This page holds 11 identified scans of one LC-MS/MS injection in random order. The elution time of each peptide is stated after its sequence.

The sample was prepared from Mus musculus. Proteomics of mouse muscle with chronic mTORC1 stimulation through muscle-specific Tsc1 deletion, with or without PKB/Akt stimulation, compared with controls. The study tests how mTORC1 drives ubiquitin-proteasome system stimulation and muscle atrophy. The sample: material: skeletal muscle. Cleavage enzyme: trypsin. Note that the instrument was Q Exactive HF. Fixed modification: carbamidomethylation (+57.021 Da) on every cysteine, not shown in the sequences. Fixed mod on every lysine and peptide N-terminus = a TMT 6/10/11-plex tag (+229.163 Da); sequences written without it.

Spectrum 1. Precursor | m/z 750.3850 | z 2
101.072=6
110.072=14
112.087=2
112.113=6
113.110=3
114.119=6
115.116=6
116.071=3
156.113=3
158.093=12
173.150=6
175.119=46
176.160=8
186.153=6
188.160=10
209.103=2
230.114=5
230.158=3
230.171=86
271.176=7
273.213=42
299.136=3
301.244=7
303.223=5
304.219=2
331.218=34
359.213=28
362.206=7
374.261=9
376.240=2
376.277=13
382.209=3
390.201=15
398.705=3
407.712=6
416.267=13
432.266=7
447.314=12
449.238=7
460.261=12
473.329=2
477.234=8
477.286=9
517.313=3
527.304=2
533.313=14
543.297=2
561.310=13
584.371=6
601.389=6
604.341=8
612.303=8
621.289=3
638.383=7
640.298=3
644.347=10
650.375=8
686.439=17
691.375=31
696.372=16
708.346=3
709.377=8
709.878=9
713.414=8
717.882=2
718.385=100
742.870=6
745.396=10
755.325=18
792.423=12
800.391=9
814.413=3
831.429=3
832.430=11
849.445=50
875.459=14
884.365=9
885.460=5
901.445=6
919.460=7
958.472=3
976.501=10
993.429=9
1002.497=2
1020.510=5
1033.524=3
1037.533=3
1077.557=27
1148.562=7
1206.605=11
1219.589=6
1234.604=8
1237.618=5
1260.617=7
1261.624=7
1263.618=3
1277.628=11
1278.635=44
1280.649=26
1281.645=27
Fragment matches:
y1 175.119
y3 416.267
y4 517.313
y5 604.341
y6 691.375
y7 792.423
b1 359.213
b2 460.261
b3 561.310
b4 708.346
y1-NH3 158.093
y2-NH3 271.176
y8-CH4SO 875.459
y10-CH4SO 1077.557
b3-H2O 543.297
b4-CH4SO 644.347
b5-CH4SO 745.396
b6-CH4SO 832.430
b7-CH4SO 919.460
b8-CH4SO 1020.510
b9-CH4SO 1148.562
a1 331.218
a2 432.266
a3 533.313
parent-CH4SO++ 718.385
immonium Q 101.072
immonium R-NH3 112.087
intact tag 230.171
Best hit: ETTM[Oxidation]TSSTQIR
Confidence in the match: almost certain
Other possibilities: nothing close
RT (min): 21.6

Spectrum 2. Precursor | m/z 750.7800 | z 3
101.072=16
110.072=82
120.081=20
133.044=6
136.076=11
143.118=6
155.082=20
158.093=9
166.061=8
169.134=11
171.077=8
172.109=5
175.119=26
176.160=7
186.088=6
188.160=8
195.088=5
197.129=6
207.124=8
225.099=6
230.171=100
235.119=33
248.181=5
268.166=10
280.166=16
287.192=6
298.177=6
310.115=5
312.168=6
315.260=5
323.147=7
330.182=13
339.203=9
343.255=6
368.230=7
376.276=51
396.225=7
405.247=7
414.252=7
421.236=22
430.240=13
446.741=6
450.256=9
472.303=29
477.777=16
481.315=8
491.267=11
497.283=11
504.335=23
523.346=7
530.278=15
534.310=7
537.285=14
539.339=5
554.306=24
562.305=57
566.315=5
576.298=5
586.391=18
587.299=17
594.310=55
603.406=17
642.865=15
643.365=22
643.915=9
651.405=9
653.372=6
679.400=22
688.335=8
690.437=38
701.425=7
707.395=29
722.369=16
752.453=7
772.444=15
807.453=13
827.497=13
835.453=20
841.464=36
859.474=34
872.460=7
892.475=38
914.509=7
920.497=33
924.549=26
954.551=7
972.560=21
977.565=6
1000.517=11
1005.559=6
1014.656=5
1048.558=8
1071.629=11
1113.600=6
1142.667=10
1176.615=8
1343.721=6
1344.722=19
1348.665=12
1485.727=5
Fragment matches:
y1 376.276
y2 504.335
y3 603.406
y4 690.437
y5 827.497
y5++ 414.252
y6 924.549
b3 491.267
b4 562.305
b6 772.444
b7 859.474
b8 972.560
b9 1071.629
b10 1142.667
y5-H2O++ 405.247
b7-H2O 841.464
b8-H2O 954.551
a4 534.310
int PLS-H2O 280.166
int PLS 298.177
immonium Q 101.072
immonium H 110.072
intact tag 230.171
Best hit: SSSAPLSLVALAPHSVQK
Confidence in the match: almost certain
Other possibilities: nothing close
RT (min): 63.7

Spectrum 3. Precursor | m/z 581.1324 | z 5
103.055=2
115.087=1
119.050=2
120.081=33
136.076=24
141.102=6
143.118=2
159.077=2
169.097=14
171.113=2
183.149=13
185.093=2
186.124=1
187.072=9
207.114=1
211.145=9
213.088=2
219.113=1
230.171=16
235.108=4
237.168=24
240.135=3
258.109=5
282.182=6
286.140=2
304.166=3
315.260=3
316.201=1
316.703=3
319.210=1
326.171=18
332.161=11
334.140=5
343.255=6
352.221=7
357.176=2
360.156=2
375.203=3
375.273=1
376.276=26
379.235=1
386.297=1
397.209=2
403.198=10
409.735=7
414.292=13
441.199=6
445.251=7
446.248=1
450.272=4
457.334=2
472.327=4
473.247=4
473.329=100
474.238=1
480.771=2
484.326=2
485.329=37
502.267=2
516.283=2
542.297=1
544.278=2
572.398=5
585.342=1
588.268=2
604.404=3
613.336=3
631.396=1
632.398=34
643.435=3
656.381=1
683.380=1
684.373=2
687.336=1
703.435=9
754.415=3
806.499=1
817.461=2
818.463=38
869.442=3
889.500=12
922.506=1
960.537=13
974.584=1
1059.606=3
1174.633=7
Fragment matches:
y1 376.276
y2 473.329
y2++ 237.168
y3 572.398
y4 643.435
y5 806.499
y7 974.584
b1 343.255
b2 414.292
b3 485.329
b4 632.398
b5 703.435
b6 818.463
b7 889.500
b8 960.537
b9 1059.606
b10 1174.633
a1 315.260
a2 386.297
a3 457.334
a4 604.404
int AP-CO 141.102
int AV-CO 143.118
int AD-CO 159.077
int AP 169.097
int AV 171.113
int PI-CO 183.149
int DP-CO 185.093
int AD 187.072
int AY-CO 207.114
int PI 211.145
int DP 213.088
int AF 219.113
int AY 235.108
int APA 240.135
int ADA 258.109
int PLA 282.182
int AVD 286.140
int DPI 326.171
int PAY 332.161
int FAD 334.140
int DAAV 357.176
int DFP 360.156
int PLAP 379.235
int APAY 403.198
int DPID 441.199
int PLAPA 450.272
int PAYAV 502.267
int PLAPAY 613.336
int PIDFPL 683.380
immonium F 120.081
immonium Y 136.076
intact tag 230.171
Best hit: IAAFADAAVDPIDFPLAPAYAVPK
Confidence in the match: almost certain
Other possibilities: nothing close
RT (min): 95.4

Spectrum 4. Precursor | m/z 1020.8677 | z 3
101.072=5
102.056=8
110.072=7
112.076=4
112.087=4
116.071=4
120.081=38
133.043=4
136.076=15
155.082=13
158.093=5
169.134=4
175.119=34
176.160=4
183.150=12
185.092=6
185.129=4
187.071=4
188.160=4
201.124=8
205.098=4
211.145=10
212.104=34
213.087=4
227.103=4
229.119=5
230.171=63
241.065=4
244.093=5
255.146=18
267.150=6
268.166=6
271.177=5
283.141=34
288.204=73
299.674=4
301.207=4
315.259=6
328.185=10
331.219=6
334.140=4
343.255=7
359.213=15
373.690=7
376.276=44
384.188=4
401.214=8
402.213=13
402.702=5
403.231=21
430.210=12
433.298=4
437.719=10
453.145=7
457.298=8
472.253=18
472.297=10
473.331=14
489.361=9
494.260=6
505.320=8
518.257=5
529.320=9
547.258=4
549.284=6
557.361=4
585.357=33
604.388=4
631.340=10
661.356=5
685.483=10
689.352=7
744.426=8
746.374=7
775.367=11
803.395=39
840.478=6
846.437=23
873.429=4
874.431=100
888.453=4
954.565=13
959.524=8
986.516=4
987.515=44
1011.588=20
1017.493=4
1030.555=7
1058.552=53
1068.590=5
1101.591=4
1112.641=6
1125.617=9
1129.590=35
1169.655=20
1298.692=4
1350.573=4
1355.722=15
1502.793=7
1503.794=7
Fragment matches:
y1 175.119
y2 288.204
y3 403.231
y4 518.257
y5 631.340
y6 744.426
y8 954.565
y9 1011.588
y10 1112.641
y11 1169.655
y12 1298.692
y13 1355.722
y14 1502.793
b1 359.213
b2 472.297
b3 529.320
b4 689.352
b5 746.374
b6 803.395
b7 874.431
b8 987.515
b9 1058.552
b10 1129.590
y1-NH3 158.093
y2-NH3 271.177
y7-NH3 840.478
a1 331.219
a4 661.356
a7 846.437
a8 959.524
a9 1030.555
a10 1101.591
int PG 155.082
int PI-CO 183.150
int AL 185.129
int GE 187.071
int LD-CO 201.124
int FG 205.098
int PI 211.145
int PGG 212.104
int LD 229.119
int GEG 244.093
int GPI 268.166
int APGG 283.141
int FGE 334.140
int PGGAF 430.210
immonium E 102.056
immonium R-NH3 112.087
immonium F 120.081
immonium C(cam) 133.043
intact tag 230.171
y14 M+1 1503.794
Best hit: ELGCGGALAAPGGAFFGEGTGPIILDDLR
Confidence in the match: almost certain
Other possibilities: nothing close
RT (min): 91.9

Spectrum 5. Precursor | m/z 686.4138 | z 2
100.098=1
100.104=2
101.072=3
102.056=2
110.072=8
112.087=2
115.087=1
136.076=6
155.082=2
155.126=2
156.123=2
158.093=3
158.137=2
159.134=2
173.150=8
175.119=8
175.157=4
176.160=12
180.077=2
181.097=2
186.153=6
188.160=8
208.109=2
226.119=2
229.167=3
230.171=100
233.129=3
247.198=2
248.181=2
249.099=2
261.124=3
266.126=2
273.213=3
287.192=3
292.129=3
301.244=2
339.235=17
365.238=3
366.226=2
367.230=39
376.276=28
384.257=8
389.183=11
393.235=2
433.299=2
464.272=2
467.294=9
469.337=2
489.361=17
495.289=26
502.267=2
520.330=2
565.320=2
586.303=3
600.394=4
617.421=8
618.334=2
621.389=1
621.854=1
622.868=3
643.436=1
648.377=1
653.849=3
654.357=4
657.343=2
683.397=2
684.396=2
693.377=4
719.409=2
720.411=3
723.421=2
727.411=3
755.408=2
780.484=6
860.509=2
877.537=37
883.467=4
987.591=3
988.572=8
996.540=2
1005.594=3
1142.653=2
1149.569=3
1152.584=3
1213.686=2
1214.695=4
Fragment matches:
y1 376.276
y2 489.361
y3 617.421
y4 780.484
y5 877.537
y6 1005.594
b1 367.230
b2 495.289
b4 755.408
b5 883.467
b6 996.540
y3-NH3 600.394
y5-NH3 860.509
y6-NH3 988.572
a1 339.235
a2 467.294
a4 727.411
int QP 226.119
int PY-CO 233.129
int PY 261.124
int YQ 292.129
int QPY 389.183
int PYQL 502.267
immonium Q 101.072
immonium H 110.072
immonium Y 136.076
intact tag 230.171
Best hit: HQPYQLK
Confidence in the match: almost certain
Other possibilities: nothing close
RT (min): 26.6

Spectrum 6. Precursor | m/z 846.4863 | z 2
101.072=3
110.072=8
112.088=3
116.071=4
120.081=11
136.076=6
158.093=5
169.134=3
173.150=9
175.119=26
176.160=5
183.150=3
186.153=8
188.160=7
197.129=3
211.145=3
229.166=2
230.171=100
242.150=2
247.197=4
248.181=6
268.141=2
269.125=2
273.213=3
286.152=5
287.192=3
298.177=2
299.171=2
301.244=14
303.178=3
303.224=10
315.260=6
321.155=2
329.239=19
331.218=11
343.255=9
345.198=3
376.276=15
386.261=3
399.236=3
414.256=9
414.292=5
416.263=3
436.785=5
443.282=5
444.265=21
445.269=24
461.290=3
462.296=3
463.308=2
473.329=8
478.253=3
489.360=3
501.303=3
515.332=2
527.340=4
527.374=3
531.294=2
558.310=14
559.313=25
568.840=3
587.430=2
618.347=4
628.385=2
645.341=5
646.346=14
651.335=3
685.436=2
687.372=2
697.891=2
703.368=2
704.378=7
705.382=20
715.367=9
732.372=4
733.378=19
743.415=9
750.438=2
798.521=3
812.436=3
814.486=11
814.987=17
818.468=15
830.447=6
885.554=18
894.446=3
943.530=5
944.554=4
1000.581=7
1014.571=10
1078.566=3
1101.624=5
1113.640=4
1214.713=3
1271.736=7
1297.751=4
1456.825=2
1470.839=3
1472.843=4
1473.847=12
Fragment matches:
y1 175.119
y2 303.178
y3 416.263
y4 515.332
y6 685.436
y7 798.521
y8 885.554
y8++ 443.282
y9 1000.581
y10 1101.624
y11 1214.713
b1 331.218
b2 478.253
b6 894.446
b8 1078.566
y1-NH3 158.093
y2-NH3 286.152
y3-NH3 399.236
y12-CH4SO 1297.751
b2-CH4SO 414.256
b3-CH4SO 527.340
b4-CH4SO 628.385
b5-CH4SO 743.415
b6-CH4SO 830.447
b7-CH4SO 943.530
b8-CH4SO 1014.571
b9-CH4SO 1113.640
a1 303.224
parent-CH4SO++ 814.486
immonium Q 101.072
immonium R-NH3 112.088
intact tag 230.171
parent-CH4SO++ M+1 814.987
Best hit: TM[Oxidation]ITDSLAVVLQR
Confidence in the match: almost certain
Other possibilities: nothing close
RT (min): 71.0

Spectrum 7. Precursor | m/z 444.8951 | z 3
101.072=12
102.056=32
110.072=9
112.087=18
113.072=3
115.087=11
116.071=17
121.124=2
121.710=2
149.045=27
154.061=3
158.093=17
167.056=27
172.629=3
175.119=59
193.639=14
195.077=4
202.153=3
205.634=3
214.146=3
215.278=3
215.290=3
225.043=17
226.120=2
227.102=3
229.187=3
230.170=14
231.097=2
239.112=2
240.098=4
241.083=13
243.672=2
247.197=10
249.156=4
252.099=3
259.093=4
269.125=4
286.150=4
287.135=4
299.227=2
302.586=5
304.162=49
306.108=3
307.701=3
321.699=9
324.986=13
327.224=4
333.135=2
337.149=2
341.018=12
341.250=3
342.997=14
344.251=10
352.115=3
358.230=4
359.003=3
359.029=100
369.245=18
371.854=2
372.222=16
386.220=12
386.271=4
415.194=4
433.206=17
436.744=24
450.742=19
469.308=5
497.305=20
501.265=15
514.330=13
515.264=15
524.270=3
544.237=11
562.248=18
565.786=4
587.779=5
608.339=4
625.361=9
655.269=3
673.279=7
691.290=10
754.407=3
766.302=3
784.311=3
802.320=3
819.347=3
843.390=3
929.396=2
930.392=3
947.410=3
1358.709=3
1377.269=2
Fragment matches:
y1 175.119
y2 304.162
y3 433.206
y4 562.248
y5 691.290
y6 819.347
y7 947.410
b1 386.271
b1++ 193.639
b2 514.330
b3++ 321.699
b4++ 386.220
b5++ 450.742
b6++ 515.264
y1-NH3 158.093
y2-H2O 286.150
y2-NH3 287.135
y3-H2O 415.194
y4-H2O 544.237
y5-H2O 673.279
y6-NH3 802.320
y7-H2O 929.396
b2-NH3 497.305
b2-NH3++ 249.156
b3-NH3 625.361
b4-NH3 754.407
immonium Q 101.072
immonium E 102.056
immonium R-NH3 112.087
intact tag 230.170
Best hit: RQQEEEER
Confidence in the match: almost certain
Other possibilities: nothing close
RT (min): 9.5

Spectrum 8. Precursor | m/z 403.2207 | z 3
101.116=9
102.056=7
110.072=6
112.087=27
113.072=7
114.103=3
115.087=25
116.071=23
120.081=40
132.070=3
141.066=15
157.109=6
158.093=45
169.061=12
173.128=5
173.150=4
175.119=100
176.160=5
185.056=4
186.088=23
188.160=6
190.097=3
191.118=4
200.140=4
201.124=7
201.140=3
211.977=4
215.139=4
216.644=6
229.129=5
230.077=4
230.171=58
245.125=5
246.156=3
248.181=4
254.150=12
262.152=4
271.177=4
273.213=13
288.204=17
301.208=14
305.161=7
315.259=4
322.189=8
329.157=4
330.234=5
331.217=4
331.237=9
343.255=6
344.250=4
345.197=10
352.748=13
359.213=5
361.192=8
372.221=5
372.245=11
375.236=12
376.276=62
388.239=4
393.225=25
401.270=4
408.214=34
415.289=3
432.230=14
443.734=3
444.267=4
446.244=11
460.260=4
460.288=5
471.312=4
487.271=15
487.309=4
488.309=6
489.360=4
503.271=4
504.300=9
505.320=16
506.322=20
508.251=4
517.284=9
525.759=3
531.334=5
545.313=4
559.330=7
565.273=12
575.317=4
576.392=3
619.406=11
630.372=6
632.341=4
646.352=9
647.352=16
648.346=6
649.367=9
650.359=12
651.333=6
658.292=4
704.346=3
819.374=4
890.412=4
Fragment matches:
y1 175.119
y2 322.189
y3 393.225
y4 508.251
y5 565.273
y6++ 361.192
b1 301.208
b2 372.245
b3 487.271
b6++ 408.214
b7++ 443.734
y1-H2O 157.109
y1-NH3 158.093
y2-NH3 305.161
y6-NH3 704.346
y7-NH3 819.374
y8-NH3 890.412
a1 273.213
a2 344.250
int DRG 329.157
immonium R-NH3 112.087
immonium F 120.081
intact tag 230.171
Best hit: AADRGDAFR
Confidence in the match: almost certain
Other possibilities: nothing close
RT (min): 19.0

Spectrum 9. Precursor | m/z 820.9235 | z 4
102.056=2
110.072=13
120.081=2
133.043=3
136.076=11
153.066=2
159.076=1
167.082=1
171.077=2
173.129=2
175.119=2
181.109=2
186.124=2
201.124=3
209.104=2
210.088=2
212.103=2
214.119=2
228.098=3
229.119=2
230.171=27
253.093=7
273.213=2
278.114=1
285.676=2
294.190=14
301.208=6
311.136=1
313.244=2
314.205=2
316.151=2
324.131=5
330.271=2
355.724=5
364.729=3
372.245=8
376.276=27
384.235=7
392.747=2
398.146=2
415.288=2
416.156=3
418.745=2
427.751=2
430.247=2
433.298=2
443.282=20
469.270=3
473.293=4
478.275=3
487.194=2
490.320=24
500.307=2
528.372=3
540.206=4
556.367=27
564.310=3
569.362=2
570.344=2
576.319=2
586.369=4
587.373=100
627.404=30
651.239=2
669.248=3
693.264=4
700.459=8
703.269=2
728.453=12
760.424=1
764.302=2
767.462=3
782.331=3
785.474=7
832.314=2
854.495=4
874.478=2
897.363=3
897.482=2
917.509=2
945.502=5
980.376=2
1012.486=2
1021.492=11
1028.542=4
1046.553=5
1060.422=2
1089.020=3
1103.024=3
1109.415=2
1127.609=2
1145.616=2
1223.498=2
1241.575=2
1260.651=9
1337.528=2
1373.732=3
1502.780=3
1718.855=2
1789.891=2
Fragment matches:
y1 376.276
y2 490.320
y3 587.373
y3++ 294.190
y4 700.459
b1 301.208
b2 372.245
b3 443.282
b4 556.367
b5 627.404
b6 728.453
b7 785.474
b8 945.502
b9 1046.553
b10 1145.616
b11 1260.651
b12 1373.732
b13 1502.780
b15 1718.855
b16 1789.891
b18++ 1021.492
b19++ 1103.024
b21++ 1241.575
y2-NH3 473.293
y3-H2O 569.362
y3-NH3 570.344
y3-NH3++ 285.676
b7-H2O 767.462
b9-H2O 1028.542
b10-H2O 1127.609
b18-H2O++ 1012.486
a1 273.213
a3 415.288
a4 528.372
a8 917.509
int TG 159.076
int TV-CO 173.129
int AH-CO 181.109
int NV-CO 186.124
int TV 201.124
int AH 209.104
int PN 212.103
int NV 214.119
int DI 229.119
int HD 253.093
int YN 278.114
int TVD 316.151
int AHD 324.131
int HDY 416.156
int AHDY 487.194
immonium E 102.056
immonium H 110.072
immonium C(cam) 133.043
immonium Y 136.076
intact tag 230.171
Best hit: AAALATGCTVDIESEAHDYYNVIPNK
Confidence in the match: almost certain
Other possibilities: nothing close
RT (min): 69.3

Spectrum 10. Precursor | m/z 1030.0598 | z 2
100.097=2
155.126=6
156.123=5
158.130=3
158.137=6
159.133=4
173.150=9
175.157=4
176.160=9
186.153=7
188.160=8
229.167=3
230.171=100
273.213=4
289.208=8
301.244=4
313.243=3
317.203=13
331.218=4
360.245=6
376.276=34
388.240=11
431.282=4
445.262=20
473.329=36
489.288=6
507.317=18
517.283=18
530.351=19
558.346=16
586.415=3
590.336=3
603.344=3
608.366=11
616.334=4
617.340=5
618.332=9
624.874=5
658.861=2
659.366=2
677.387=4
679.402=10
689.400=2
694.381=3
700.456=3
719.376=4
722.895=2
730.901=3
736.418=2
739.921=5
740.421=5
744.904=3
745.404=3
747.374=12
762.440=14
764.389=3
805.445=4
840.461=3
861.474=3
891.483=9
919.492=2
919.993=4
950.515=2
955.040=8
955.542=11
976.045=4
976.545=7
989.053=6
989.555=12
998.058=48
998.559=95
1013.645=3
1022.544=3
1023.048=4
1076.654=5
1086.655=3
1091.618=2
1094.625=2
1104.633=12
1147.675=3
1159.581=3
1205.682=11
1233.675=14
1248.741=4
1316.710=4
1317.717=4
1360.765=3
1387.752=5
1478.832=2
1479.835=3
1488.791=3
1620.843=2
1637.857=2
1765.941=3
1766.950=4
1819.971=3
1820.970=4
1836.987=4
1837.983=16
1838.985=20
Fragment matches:
y1 376.276
y2 507.317
y3 608.366
y4 679.402
b1 317.203
b2 388.240
b3 517.283
b4 618.332
b5 747.374
b6 1104.633
b7 1233.675
b7++ 617.340
y5-CH4SO 762.440
y6-CH4SO 891.483
y7-CH4SO 1248.741
y9-CH4SO 1478.832
b8-CH4SO 1316.710
b9-CH4SO 1387.752
b10-CH4SO 1488.791
a1 289.208
a2 360.245
a3 489.288
a4 590.336
a5 719.376
a7 1205.682
parent-CH4SO++ 998.058
intact tag 230.171
parent-CH4SO++ M+1 998.559
b8-CH4SO M+1 1317.717
y9-CH4SO M+1 1479.835
Best hit: SAETEKEM[Oxidation]ATMK
Confidence in the match: almost certain
Other possibilities: nothing close
RT (min): 28.3

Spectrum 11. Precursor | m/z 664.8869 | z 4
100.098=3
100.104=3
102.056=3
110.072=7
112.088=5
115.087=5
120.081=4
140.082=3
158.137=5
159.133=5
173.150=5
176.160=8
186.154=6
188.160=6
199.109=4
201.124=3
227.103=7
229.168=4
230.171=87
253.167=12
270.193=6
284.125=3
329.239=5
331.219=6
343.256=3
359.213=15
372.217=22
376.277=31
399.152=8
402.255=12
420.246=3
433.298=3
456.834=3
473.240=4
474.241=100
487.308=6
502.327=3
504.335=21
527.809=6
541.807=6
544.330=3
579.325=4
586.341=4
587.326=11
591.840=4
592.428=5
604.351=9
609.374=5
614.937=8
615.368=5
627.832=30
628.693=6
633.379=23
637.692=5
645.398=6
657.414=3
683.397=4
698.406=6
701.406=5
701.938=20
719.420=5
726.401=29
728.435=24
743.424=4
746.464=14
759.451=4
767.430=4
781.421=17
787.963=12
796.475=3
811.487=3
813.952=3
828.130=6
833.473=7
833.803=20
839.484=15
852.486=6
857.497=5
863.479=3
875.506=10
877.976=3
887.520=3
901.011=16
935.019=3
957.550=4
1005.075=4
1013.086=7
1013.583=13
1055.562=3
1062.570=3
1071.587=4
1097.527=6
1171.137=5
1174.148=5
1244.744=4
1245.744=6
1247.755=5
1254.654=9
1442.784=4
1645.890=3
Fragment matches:
y1 376.277
y2 504.335
y3 633.379
y4 746.464
y5 875.506
y7++ 645.398
y8++ 701.938
y9++ 759.451
y10++ 787.963
y11++ 852.486
y12++ 901.011
y13++ 957.550
y15+++ 728.435
b1 359.213
b2 474.241
b3 587.326
b4 743.424
b4++ 372.217
b7++ 541.807
b9 1254.654
b9++ 627.832
b13+++ 637.692
y2-NH3 487.308
y3-H2O 615.368
y5-H2O 857.497
b4-NH3 726.401
b5-NH3 839.484
b5-NH3++ 420.246
a1 331.219
int PE-CO 199.109
int PE 227.103
int LR 270.193
int PEG 284.125
int PEGD 399.152
int GKE 544.330
int LGKE 657.414
immonium E 102.056
immonium R-NH3 112.088
intact tag 230.171
Best hit: EDLRLPEGDLGKEIEQK
Confidence in the match: almost certain
Other possibilities: nothing close
RT (min): 54.2